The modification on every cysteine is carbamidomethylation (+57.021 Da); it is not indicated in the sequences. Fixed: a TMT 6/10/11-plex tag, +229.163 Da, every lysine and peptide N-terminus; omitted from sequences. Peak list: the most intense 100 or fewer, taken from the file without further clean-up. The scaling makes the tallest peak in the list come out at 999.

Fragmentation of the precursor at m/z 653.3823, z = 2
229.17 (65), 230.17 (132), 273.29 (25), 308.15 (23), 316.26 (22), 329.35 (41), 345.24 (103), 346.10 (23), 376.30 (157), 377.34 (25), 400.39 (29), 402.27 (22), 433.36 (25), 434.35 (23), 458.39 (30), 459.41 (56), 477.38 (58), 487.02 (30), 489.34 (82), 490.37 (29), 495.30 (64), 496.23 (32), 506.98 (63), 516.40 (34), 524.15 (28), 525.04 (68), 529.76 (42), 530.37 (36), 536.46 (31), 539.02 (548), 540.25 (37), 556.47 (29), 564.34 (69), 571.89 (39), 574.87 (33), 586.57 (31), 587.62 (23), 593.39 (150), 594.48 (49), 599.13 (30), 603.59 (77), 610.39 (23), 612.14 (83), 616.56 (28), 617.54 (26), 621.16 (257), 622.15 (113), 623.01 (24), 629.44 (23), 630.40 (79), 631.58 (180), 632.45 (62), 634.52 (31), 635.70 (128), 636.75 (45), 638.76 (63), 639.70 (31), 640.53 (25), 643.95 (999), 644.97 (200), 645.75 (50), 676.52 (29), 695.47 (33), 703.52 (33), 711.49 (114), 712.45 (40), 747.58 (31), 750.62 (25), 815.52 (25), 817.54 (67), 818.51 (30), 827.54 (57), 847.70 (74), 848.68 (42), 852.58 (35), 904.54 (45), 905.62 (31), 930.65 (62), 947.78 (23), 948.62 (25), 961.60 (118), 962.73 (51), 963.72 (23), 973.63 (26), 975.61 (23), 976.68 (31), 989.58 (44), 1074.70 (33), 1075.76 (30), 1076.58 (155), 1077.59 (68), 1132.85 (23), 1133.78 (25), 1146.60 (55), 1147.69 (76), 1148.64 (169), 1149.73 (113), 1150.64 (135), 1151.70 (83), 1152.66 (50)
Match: DGGPFNLK
Chance of being right: 0.99
Source protein: ADP-ribosylglycohydrolase-like (Synpcc7942_1562, Q31MX7)
Position in protein: 43-50
Taxon: Synechococcus elongatus
Peak assignments:
- parent-H2O++, 643.95
- y1, 376.30
- y7, 961.60
- b1, 345.24
- y2, 489.34
- y7 13C, 962.73
- y6, 904.54
- y6 13C, 905.62
- y2 13C, 490.37
- y1 13C, 377.34
- b2, 402.27

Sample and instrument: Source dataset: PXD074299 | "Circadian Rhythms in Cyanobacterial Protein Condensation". Origin (species): Synechococcus elongatus PCC 7942 = FACHB-805. Conditions of this sample: strain: PCC 7942; time: dusk; extract: insoluble pellet fraction. The protease used was trypsin. MS instrument: Orbitrap Fusion Lumos | fragmentation: CID. Low-resolution MS/MS; allow 0.5 m/z on fragment masses.